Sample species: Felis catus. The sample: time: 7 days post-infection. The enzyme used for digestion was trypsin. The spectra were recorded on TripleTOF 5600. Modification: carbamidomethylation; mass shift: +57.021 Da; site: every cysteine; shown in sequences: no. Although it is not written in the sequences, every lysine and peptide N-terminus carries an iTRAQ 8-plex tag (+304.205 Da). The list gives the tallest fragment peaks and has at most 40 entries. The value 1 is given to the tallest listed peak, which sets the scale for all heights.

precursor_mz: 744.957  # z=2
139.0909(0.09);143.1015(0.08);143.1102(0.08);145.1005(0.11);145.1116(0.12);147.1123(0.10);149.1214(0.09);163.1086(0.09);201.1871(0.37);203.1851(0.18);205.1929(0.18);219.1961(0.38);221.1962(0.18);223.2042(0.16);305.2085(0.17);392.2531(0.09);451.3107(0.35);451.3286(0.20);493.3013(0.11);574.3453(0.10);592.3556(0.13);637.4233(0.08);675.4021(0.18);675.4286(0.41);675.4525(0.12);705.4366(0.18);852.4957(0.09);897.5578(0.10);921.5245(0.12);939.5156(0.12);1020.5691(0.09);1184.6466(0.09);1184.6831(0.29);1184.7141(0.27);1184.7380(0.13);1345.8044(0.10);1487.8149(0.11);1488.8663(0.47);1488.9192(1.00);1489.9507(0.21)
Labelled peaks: y1 +K at 451.31; y3 +SV at 637.42; y5 +LF at 897.56; b2 +ST at 493.30; b3 +V at 592.36; b4 +L at 705.44; b5 +F at 852.50; b3-H2O at 574.35; b6-H2O at 921.52; precursor at 1488.92; cleaved tag at 305.21
Matches:
  STVLFSVK	0.99
Mods: only the fixed ones
Monoisotopic mass: 1487.9173 Da
Intensity explained: 32%
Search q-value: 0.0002
Source protein: Adhesion G protein-coupled receptor G7 (ADGRG7, A0ABI7X954)
Taxon: Felis catus
Neutral mass: 1487.899 Da
Residues the ladder does not order: S1-T2, S6-V7